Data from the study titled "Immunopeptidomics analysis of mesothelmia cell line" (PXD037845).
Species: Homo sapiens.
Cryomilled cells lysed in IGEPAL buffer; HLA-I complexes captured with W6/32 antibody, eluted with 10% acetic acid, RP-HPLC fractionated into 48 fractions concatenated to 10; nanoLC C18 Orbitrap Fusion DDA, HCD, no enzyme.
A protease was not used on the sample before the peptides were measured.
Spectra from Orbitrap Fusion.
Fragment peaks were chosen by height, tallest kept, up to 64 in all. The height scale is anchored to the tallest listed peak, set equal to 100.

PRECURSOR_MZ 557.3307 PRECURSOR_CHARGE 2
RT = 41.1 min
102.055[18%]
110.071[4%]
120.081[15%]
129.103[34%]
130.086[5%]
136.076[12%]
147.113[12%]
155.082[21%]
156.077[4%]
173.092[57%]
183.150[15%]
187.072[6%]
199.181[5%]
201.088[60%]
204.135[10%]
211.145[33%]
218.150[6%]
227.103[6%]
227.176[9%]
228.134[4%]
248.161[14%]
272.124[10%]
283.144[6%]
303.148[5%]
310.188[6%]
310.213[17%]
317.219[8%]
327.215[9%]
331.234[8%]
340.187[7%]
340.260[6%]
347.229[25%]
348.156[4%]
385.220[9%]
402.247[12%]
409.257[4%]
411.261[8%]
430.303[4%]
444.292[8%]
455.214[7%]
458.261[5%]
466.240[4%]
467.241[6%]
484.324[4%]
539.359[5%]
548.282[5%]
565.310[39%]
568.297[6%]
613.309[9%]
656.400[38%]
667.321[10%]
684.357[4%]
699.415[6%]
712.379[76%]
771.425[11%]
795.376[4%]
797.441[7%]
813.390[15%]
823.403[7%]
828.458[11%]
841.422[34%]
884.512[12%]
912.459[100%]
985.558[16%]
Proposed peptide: KTIDPELLGK
Confidence: 0.90
Competing matches: none
Mods: none
Molecular formula: C50H88N12O16
Calculated mass: 1112.6441 Da
Precursor error: +2.4 ppm
Intensity explained: 19%
Backbone bonds with an ion: 8 of 9
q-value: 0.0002
Protein match: N-acetylglucosamine-6-sulfatase (GNS, P15586)
Position in protein: 493-502
Peaks accounted for:
102.055[18%] imm. E
110.071[4%] none
120.081[15%] none
129.103[34%] y(1)-18
130.086[5%] y(1)-17
136.076[12%] none
147.113[12%] y(1)
155.082[21%] none
156.077[4%] none
173.092[57%] none
183.150[15%] none
187.072[6%] none
199.181[5%] none
201.088[60%] none
204.135[10%] y(2)
211.145[33%] none
218.150[6%] none
227.103[6%] none
227.176[9%] none
228.134[4%] none
248.161[14%] none
272.124[10%] none
283.144[6%] none
303.148[5%] none
310.188[6%] none
310.213[17%] none
317.219[8%] y(3)
327.215[9%] none
331.234[8%] none
340.187[7%] none
340.260[6%] none
347.229[25%] none
348.156[4%] none
385.220[9%] none
402.247[12%] none
409.257[4%] none
411.261[8%] none
430.303[4%] y(4)
444.292[8%] none
455.214[7%] none
458.261[5%] b(4)
466.240[4%] none
467.241[6%] none
484.324[4%] none
539.359[5%] none
548.282[5%] none
565.310[39%] none
568.297[6%] none
613.309[9%] none
656.400[38%] y(6)
667.321[10%] none
684.357[4%] b(6)
699.415[6%] none
712.379[76%] none
771.425[11%] y(7)
795.376[4%] none
797.441[7%] b(7)
813.390[15%] none
823.403[7%] none
828.458[11%] none
841.422[34%] none
884.512[12%] y(8)
912.459[100%] none
985.558[16%] y(9)
Probably mixed in: AEAEFYRQV (2+, m/z 556.77): b(2) at 201.09, b(3) at 272.12, y(3) at 402.25, y(4) at 565.31, y(5) at 712.38, y(6) at 841.42, y(7) at 912.46